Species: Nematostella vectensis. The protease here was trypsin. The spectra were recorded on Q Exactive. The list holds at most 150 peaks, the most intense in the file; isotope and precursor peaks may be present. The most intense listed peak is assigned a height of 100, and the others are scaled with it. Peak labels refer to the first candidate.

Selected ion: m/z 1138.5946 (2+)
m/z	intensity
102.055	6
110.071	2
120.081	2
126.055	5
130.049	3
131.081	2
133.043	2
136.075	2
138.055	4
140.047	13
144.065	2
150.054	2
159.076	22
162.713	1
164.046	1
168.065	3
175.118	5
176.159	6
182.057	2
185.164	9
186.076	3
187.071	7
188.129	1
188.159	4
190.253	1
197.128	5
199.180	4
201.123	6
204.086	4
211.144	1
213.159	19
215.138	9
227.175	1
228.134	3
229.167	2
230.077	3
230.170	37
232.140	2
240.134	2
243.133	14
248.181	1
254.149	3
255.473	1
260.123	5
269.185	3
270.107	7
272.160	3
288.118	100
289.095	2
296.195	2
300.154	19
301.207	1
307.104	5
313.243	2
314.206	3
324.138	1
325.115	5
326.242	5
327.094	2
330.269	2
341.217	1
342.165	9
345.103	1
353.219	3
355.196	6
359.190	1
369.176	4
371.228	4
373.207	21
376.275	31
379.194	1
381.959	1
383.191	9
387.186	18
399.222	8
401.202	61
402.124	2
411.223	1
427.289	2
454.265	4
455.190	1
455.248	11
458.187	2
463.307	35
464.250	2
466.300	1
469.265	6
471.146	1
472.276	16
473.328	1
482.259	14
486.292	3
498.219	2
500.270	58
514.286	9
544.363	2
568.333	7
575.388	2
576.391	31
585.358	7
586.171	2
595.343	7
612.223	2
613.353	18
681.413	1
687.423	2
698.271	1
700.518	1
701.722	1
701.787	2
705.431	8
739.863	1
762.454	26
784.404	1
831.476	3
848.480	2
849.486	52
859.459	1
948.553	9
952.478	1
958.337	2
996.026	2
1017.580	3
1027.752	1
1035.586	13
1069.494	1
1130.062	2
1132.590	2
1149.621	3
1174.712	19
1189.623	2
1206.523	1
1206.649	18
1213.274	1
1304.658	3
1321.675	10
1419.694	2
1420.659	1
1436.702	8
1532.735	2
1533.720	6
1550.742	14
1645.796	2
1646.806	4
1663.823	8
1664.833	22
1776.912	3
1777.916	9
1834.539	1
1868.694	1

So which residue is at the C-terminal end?
Residue: lysine (K).

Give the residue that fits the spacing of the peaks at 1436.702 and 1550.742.
Gap 114.040: asparagine (N), residue mass 114.043.

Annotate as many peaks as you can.
102.055 → imm E
159.076 → b2
185.164 → internal IV-CO
187.071 → internal GE
199.180 → internal II-CO
201.123 → internal LS
213.159 → internal IV
215.138 → internal EI-CO
227.175 → internal II
228.134 → internal IN
230.077 → internal ND
230.170 → whole tag
243.133 → internal EI
260.123 → a3
270.107 → b3-H2O
288.118 → b3
300.154 → internal GEI
326.242 → internal IVI
341.217 → internal IIN
345.103 → internal NDD
373.207 → a4
376.275 → y1
383.191 → b4-H2O
387.186 → internal SGEL
399.222 → internal GEIV
401.202 → b4
402.124 → internal NDDG
458.187 → internal INDD
463.307 → y2
472.276 → a5
482.259 → b5-H2O
500.270 → b5
576.391 → y3
585.358 → a6
595.343 → b6-H2O
613.353 → b6
687.423 → y4-H2O
705.431 → y4
762.454 → y5
831.476 → y6-H2O
849.486 → y6
948.553 → y7
1017.580 → y8-H2O
1035.586 → y8
1149.621 → y9
1189.623 → y10-NH3
1206.649 → y10
1304.658 → y11-NH3
1321.675 → y11
1436.702 → y12
1532.735 → y13-H2O
1533.720 → y13-NH3
1550.742 → y13
1646.806 → y14-NH3
1663.823 → y14
1776.912 → y15

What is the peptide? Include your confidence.
TGEIVIINDDGNSVSGELSK(tmt) [99%]